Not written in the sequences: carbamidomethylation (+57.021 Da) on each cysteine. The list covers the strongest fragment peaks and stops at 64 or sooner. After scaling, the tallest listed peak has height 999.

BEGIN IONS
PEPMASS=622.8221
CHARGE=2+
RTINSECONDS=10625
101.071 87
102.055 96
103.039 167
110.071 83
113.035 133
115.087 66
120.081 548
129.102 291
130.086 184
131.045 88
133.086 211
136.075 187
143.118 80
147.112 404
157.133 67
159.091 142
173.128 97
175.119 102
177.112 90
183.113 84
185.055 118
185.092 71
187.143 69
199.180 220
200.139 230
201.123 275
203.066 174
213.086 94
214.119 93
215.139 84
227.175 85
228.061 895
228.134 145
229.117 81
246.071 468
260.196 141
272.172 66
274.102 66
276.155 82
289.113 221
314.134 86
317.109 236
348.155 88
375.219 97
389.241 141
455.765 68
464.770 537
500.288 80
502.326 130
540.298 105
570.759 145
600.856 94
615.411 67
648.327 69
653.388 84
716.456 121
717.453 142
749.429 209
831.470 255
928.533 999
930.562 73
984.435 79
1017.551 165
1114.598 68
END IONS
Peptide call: [Carbamyl]-SDAPDTLLLEK 99%
Modifications: carbamylation on the N-terminus | Theoretical neutral mass: 1243.6296 Da | Error: +0.0 ppm | Explained intensity: 55% | Cleavages seen: 9 of 10 | Protein match: Geranylgeranyl transferase type-2 subunit beta (RABGGTB, P53611) | Residues: 12-22 | Taxon: Homo sapiens | Precursor neutral mass: 1243.630 Da
Ion assignments: immonium E (102.06) | y1-H2O (129.10) | y1-NH3 (130.09) | b1 (131.05) | y1 (147.11) | int. PD-CO (185.09) | int. TL-CO (187.14) | int. LL-CO (199.18) | int. PD (213.09) | int. TL (215.14) | int. LL (227.18) | b2-H2O (228.06) | b2 (246.07) | y2 (276.16) | a3 (289.11) | int. PDT (314.13) | b3 (317.11) | y3 (389.24) | y8-H2O++ (455.77) | y8++ (464.77) | y9++ (500.29) | y4 (502.33) | int. PDTLL (540.30) | y5 (615.41) | int. PDTLLL (653.39) | y6 (716.46) | y8 (928.53) | y10 (1114.60)

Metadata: The sample was prepared from Homo sapiens. Conditions of this sample: material: cell line; strain: 59M. enzyme=trypsin. Fragmentation method: HCD.